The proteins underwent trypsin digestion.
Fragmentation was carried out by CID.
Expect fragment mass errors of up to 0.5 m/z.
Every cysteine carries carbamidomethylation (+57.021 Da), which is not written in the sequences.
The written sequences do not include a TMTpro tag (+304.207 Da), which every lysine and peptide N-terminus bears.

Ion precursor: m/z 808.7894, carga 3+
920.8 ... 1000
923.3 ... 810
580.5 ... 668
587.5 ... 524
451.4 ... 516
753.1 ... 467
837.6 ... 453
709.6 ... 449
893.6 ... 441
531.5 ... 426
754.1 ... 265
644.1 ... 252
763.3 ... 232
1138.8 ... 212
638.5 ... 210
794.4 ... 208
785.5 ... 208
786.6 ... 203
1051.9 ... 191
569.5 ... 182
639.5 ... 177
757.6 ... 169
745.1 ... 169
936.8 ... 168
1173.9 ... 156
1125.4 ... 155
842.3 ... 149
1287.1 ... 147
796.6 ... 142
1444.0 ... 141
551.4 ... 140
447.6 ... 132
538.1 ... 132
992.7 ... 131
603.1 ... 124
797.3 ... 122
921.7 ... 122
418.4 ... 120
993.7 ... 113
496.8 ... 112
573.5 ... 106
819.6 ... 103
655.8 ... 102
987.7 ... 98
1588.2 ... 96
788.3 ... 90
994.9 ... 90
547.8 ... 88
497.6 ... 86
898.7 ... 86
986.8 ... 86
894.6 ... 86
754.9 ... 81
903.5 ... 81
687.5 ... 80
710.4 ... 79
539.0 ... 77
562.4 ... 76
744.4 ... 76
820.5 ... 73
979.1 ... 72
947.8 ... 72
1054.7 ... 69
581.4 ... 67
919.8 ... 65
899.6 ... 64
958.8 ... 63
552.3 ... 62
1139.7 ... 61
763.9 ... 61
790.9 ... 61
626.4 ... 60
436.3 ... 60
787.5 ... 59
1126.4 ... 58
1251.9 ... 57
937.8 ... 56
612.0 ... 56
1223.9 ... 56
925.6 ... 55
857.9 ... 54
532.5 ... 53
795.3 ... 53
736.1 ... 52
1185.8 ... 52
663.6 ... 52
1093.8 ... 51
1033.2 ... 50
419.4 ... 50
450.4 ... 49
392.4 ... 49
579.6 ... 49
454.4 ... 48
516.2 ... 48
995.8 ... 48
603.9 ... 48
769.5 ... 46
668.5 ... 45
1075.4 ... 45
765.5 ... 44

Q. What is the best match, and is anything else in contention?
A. LLPEYPGVLSDVQEEK
Chance of being right: 99%
Other candidates: nothing close

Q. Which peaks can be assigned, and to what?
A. 418.4 = b1, 451.4 = y1, 531.5 = b2, 532.5 = b2 13C, 538.1 = b7²⁺, 562.4 = y2-H2O, 580.5 = y2, 581.4 = y2 13C, 587.5 = b8²⁺, 626.4 = y8²⁺, 644.1 = b9²⁺, 687.5 = b10²⁺, 709.6 = y3, 710.4 = y3 13C, 736.1 = b11-H2O²⁺, 745.1 = b11²⁺, 753.1 = y11²⁺, 757.6 = b4, 819.6 = y4-H2O, 837.6 = y4, 920.8 = b5, 921.7 = b5 13C, 923.3 = b14²⁺, 936.8 = y5, 937.8 = y5 13C, 947.8 = y14²⁺, 987.7 = b15²⁺, 1138.8 = y7, 1139.7 = y7 13C, 1173.9 = b8, 1251.9 = y8, 1287.1 = b9

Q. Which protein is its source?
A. Dihydrofolate reductase (DHFR, P00374), residues 159 to 174.

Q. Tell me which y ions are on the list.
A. y1, y2, y3, y4, y5, y7, y8, y11 and y14.